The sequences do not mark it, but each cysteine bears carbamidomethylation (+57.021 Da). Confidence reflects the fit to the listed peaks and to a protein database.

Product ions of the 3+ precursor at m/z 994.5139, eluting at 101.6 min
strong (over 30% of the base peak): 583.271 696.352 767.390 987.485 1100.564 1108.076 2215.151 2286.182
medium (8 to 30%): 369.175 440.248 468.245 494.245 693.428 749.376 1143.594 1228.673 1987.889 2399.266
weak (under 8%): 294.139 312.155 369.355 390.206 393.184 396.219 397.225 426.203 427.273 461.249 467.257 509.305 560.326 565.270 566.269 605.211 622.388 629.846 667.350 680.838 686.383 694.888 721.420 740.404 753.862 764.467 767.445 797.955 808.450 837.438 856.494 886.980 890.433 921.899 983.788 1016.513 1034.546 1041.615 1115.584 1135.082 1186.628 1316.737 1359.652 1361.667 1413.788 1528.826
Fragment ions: 312.155 [b3]; 369.175 [b4]; 390.206 [y4]; 396.219 [internal-PAVQ]; 440.248 [a5]; 461.249 [y5]; 468.245 [b5]; 494.245 [y10^2]; 509.305 [internal-PAVQI]; 583.271 [b6]; 622.388 [internal-PAVQIL]; 696.352 [b7]; 749.376 [b8-18]; 767.390 [b8]; 890.433 [y9]; 987.485 [y10]; 1034.546 [b11]; 1100.564 [y11]; 1108.076 [y21^2]; 1135.082 [y22-17^2]; 1143.594 [y22^2]; 1359.652 [y13]; 2215.151 [y21]; 2286.182 [y22]; 2399.266 [y23]
Possible identities: {"(pyro)-QSIGVDLAPAVQILAYCVLPSENVAAGSR": 0.90}
Modifications: cyclisation to pyroglutamate on the N-terminus
Formula: C131H213N35O42S
Calculated monoisotopic mass: 2980.5328 Da
Precursor mass error: -4.3 ppm
Bonds covered: 13 of 28
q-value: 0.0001
Observed mass: 2980.520 Da
Order taken from the database: Q1-I3, P9-V11, Q12-Y16, C17-V18, S21-V24, A26-R29

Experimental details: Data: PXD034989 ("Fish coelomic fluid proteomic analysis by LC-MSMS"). Peptides were generated by digestion with trypsin. Note that the instrument was timsTOF Pro.